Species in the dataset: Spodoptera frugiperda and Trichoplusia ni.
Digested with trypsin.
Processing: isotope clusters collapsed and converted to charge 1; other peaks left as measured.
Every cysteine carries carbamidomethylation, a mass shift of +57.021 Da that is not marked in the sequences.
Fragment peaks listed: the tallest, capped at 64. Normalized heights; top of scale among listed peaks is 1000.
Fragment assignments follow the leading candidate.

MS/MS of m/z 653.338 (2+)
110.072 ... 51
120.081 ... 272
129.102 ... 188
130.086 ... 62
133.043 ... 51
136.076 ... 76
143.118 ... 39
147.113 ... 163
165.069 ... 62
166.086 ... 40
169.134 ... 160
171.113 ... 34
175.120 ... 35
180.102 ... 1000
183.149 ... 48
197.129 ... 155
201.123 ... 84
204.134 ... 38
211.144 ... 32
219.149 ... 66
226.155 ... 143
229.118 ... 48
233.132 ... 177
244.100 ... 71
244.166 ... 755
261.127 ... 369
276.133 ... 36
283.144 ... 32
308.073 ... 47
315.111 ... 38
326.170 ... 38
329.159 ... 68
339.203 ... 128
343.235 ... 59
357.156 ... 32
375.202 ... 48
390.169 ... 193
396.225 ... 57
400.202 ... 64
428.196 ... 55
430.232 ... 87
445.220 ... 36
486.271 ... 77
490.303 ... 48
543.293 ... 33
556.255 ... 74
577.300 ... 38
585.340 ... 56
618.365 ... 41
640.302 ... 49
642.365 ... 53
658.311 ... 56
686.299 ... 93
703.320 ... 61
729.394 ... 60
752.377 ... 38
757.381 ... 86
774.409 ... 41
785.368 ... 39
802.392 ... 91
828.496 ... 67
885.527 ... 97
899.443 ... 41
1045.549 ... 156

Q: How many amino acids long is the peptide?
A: 11 amino acid residues.

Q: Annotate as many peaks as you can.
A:
* 120.081 = immonium F
* 129.102 = y1-H2O
* 130.086 = y1-NH3
* 133.043 = immonium C(cam)
* 147.113 = y1
* 197.129 = b2-CH4SO
* 226.155 = y2-H2O
* 233.132 = a2
* 244.166 = y2
* 261.127 = b2
* 315.111 = internal CGP
* 339.203 = internal PLQ
* 343.235 = y3
* 375.202 = internal QFV
* 396.225 = internal GPLQ
* 428.196 = internal CGPL
* 486.271 = internal PLQF
* 490.303 = y4
* 585.340 = internal PLQFV
* 618.365 = y5
* 752.377 = b7-CH4SO
* 828.496 = y7
* 885.527 = y8
* 899.443 = b8-CH4SO
* 1045.549 = y9

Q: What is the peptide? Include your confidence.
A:
1. LM[+15.9949]CGPLQFVPK (prob. 0.99)